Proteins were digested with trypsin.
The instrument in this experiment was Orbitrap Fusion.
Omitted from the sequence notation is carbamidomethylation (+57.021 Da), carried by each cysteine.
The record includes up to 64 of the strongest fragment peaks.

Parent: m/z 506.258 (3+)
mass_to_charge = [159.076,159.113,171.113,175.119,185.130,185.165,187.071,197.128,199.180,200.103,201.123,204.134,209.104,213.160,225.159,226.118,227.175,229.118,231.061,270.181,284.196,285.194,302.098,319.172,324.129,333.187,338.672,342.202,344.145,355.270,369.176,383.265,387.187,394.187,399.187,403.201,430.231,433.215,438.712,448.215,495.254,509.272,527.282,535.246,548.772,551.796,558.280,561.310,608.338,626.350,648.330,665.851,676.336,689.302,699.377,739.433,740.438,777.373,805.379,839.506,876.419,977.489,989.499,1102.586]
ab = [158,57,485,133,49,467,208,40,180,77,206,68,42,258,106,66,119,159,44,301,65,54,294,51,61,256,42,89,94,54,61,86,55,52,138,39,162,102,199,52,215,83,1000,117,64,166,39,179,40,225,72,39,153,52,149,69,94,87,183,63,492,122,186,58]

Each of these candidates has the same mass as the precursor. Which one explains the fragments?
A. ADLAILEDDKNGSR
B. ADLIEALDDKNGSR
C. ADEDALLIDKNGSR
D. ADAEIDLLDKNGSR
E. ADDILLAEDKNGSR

ADDILLAEDKNGSR, option E.

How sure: firm
Ions assigned:
| m/z | ion |
|---|---|
| 876.419 | y8 |
| 302.098 | b3 |
| 495.254 | y9 2+ |
| 187.071 | b2 |
| 438.712 | y8 2+ |
| 989.499 | y9 |
| 805.379 | y7 |
| 561.310 | y5 |
| 551.796 | y10 2+ |
| 159.076 | a2 |
| 676.336 | y6 |
| 175.119 | y1 |
| 433.215 | y4 |
| 344.145 | internal-DDI |
| 342.202 | internal-DIL |
| 1102.586 | y10 |
| 394.187 | y7-H2O 2+ |
| 319.172 | y3 |
| 338.672 | y6 2+ |
| 608.338 | y11 2+ |
| 665.851 | y12 2+ |
Probable co-eluting peptide: VAVIVPPEGK, 2+, precursor 504.81. Ions: b2 171.113, y2 204.134, b3 270.181, b4 383.265, y4 430.231, y5 527.282, y6 626.350, y7 739.433